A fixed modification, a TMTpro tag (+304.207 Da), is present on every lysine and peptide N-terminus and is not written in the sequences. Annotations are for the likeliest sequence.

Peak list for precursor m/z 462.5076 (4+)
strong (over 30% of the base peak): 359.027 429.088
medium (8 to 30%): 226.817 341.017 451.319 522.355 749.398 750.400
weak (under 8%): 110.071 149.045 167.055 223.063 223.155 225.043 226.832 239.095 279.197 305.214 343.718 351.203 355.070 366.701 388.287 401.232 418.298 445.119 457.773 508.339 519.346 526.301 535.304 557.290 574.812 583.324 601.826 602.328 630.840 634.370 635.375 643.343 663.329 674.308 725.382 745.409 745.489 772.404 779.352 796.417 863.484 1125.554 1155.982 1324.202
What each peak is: y_4++ = 279.20 | y_5++ = 343.72 | y_6++ = 401.23 | y_7++ = 457.77 | y_8++ = 526.30 | y_8+++ = 351.20 | y_9++ = 583.32 | b_2 = 535.30 | b_4 = 796.42 | y_9-NH3++ = 574.81 | imm H = 110.07 | cleaved tag = 305.21
Best hit: TEFNHIDEIIRR
P(correct): 0.90
Formula: C75[13C]7H132N22[15N]2O24 | Theoretical neutral mass: 1846.0022 Da | Share of listed intensity explained: 10% | Bonds covered: 7 of 11 | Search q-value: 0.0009 | Observed mass: 1846.001 Da | Order not fixed by the main ion series: T1-E2, I9-R12

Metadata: The proteins had been digested by trypsin. Measured on Orbitrap Fusion Lumos.